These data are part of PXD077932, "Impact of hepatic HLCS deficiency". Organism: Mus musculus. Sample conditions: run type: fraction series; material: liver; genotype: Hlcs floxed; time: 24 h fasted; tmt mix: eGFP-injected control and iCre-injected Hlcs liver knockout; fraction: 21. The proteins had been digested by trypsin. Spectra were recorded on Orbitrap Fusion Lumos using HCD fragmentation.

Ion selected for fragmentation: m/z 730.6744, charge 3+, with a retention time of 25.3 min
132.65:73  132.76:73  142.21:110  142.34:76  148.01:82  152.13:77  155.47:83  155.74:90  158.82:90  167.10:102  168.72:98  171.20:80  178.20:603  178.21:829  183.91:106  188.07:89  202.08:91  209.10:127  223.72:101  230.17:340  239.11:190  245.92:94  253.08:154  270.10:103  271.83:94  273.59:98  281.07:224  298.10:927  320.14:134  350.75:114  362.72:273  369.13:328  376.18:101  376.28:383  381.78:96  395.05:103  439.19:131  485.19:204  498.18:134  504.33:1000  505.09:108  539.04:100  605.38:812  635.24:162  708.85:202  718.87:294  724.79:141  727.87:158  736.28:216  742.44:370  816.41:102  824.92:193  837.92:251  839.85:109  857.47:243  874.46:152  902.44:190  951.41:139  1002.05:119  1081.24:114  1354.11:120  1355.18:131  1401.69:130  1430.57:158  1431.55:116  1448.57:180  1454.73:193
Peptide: C[Carbamidomethyl]HAEHTPEEEIDHTGAK[TMT6plex]
Conf.: 99%
Other candidates: nothing close
Elemental formula: C88[13C]4H141N26[15N]O33S
Mass error: +0.2 ppm
Share of listed intensity explained: 56%
Cleavages seen: 10 of 16
From protein: Heat shock 70 kDa protein 4L (Hspa4l, P48722)
Residues: 540-556
Measured neutral mass: 2189.001 Da
Residues the ladder does not order: C1-H2, P7-I11, G15-A16
Peak labels: 209.10 [internal HA], 230.17 [tag ion], 239.11 [internal HT], 270.10 [a2], 298.10 [b2], 362.72 [y5-H2O²⁺], 369.13 [b3], 376.28 [y1], 439.19 [internal AEHT], 485.19 [internal PEEE], 498.18 [b4], 504.33 [y3], 605.38 [y4], 635.24 [b5], 718.87 [y11-H2O²⁺], 724.79 [b12²⁺], 727.87 [y11²⁺], 736.28 [b6], 742.44 [y5], 837.92 [y13-H2O²⁺], 857.47 [y6], 902.44 [y14-H2O²⁺], 1430.57 [b12-H2O], 1448.57 [b12], 1454.73 [y11]